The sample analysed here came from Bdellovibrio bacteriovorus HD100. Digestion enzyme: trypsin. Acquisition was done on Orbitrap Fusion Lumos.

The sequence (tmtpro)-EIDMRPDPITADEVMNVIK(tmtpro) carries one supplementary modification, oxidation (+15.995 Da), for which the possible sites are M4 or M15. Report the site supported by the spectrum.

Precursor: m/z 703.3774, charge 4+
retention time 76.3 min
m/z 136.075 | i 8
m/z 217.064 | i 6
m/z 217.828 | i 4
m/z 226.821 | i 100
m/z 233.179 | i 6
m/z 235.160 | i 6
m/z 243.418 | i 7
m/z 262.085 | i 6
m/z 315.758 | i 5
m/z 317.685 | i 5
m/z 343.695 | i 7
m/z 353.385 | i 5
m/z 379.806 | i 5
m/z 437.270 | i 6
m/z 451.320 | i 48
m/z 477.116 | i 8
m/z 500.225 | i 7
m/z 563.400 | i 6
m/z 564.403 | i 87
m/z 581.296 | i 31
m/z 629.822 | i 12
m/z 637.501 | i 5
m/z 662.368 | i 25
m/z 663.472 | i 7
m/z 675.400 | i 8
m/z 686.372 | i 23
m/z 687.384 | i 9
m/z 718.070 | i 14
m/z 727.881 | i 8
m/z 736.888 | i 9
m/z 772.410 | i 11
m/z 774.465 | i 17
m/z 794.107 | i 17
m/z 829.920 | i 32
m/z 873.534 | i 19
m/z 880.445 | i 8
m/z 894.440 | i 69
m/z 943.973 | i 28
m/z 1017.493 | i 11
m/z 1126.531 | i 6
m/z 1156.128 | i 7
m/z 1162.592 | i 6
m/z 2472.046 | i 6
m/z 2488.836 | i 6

Take b7^2 at 581.296, b12^2 at 829.920 and b13^2 at 894.440: this evidence fits M15 and not M4. The modification is on M15: (tmtpro)-EIDMRPDPITADEVM(ox)NVIK(tmtpro).

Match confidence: 0.99
Assigned peaks: 262.085 (M(ox)N internal), 451.320 (y1), 500.225 (DMRP internal), 564.403 (y2), 581.296 (b7^2), 629.822 (b8^2), 662.368 (b3), 663.472 (y3), 686.372 (b9^2), 727.881 (b10-18^2), 736.888 (b10^2), 772.410 (b11^2), 829.920 (b12^2), 894.440 (b13^2), 943.973 (b14^2), 1017.493 (b15^2)